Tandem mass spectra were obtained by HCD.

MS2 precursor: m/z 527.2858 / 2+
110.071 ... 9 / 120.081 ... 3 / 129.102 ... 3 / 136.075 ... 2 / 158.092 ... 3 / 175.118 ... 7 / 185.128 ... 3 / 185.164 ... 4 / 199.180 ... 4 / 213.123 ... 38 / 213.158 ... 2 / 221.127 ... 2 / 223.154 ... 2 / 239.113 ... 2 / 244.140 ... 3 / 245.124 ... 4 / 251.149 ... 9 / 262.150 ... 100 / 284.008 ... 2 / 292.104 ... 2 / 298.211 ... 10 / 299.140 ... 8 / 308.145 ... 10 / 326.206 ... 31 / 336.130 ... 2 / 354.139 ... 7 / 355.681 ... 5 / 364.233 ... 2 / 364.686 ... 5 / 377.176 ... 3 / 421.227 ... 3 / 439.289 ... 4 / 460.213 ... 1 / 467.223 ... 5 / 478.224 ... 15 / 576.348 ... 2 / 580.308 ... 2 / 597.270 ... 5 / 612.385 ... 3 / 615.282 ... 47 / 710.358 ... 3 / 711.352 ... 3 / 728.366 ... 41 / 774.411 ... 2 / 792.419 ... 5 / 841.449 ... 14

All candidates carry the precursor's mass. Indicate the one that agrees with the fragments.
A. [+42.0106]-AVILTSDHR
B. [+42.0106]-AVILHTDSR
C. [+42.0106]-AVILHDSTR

[+42.0106]-AVILHTDSR (B). Ion matches (b and y): 10 for A, 15 for B and 12 for C.

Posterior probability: 99%
Annotation:
ion	m/z
imm. H	110.071
y1-NH3	158.092
y1	175.118
a2	185.128
int. VI-CO	185.164
b2	213.123
int. VI	213.158
int. LH-CO	223.154
int. HT	239.113
y2-H2O	244.140
y2-NH3	245.124
int. LH	251.149
y2	262.150
a3	298.211
y5-H2O++	299.140
y5++	308.145
b3	326.206
int. HTD-H2O	336.130
int. HTD	354.139
y6-H2O++	355.681
int. ILH	364.233
y6++	364.686
y3	377.176
y7++	421.227
b4	439.289
y4-H2O	460.213
int. LHTD	467.223
y4	478.224
b5	576.348
y5-H2O	597.270
y5	615.282
y6-H2O	710.358
y6	728.366
b7-H2O	774.411
b7	792.419
y7	841.449